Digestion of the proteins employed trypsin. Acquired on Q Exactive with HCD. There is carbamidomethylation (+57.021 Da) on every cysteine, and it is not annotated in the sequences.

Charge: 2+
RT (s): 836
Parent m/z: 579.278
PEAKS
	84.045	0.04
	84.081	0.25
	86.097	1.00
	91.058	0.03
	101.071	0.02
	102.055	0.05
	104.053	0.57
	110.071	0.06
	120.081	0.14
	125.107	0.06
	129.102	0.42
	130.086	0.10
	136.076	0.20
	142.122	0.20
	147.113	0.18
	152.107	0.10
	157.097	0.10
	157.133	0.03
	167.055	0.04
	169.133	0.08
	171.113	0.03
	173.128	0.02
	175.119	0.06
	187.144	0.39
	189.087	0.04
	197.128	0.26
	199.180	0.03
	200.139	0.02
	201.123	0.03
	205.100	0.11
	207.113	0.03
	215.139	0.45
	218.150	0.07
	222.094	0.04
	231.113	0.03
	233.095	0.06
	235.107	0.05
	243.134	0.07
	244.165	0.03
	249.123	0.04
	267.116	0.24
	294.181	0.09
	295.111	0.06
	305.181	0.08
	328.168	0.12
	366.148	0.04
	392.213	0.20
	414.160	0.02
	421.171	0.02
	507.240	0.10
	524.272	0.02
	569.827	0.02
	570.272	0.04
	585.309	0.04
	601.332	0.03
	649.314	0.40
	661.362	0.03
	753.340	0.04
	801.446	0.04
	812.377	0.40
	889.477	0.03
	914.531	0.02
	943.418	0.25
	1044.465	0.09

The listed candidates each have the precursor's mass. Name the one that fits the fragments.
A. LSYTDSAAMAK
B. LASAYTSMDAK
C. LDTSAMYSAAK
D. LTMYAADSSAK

Choice D, LTMYAADSSAK.

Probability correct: 99%
Marked peaks: 147.113: y1+, 218.150: y2+, 305.181: y3+, 392.213: y4+, 507.240: y5+, 649.314: y7+, 812.377: y8+, 943.418: y9+, 1044.465: y10+, 215.139: b2+, 129.102: y1-H2O+, 130.086: y1-NH3+, 200.139: y2-H2O+, 201.123: y2-NH3+, 197.128: b2-H2O+, 328.168: b3-H2O+, 187.144: a2+, 570.272: prec-H2O++, 205.100: internal TM-CO, 207.113: internal YA-CO, 233.095: internal TM, 235.107: internal YA, 267.116: internal MY-CO, 295.111: internal MY, 366.148: internal MYA, 421.171: internal YAAD, 84.081: immonium K-NH3, 86.097: immonium L/I, 104.053: immonium M, 136.076: immonium Y